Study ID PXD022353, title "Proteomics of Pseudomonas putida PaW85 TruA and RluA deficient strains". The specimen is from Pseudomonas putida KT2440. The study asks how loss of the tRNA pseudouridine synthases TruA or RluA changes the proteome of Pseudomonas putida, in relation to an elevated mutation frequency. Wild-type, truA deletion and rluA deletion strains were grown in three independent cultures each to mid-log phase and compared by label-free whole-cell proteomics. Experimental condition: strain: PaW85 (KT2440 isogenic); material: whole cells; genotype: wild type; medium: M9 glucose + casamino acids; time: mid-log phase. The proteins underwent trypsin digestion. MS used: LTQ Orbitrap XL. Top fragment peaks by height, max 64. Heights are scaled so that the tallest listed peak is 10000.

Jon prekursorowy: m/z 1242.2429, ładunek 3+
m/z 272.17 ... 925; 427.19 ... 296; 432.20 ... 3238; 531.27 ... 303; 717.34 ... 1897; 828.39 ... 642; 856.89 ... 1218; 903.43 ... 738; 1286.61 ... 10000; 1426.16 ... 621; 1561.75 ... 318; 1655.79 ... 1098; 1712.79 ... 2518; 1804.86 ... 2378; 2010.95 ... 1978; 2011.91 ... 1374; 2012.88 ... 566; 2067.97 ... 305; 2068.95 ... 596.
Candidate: AGQLTAM[Oxidation]ALPEHDM[Oxidation]ANTDIGPSGQPANTWWVC[Carbamidomethyl]PR
Confidence in the match: toss-up
Next best: PGQLTAMALPEQDMANTEIGPSGQPANTWWVC[Carbamidomethyl]PR picked at isotope +1 - long shot
Another sequence also explains some of the peaks.
Observed mass: 3723.707 Da
Ion assignments (first sequence): 272.17 (y2); 432.20 (y3); 531.27 (y4); 717.34 (y5); 903.43 (y6); 1286.61 (y10); 1655.79 (y14); 828.39 (y14(2+)); 1712.79 (y15); 856.89 (y15(2+)); 2012.88 (b19)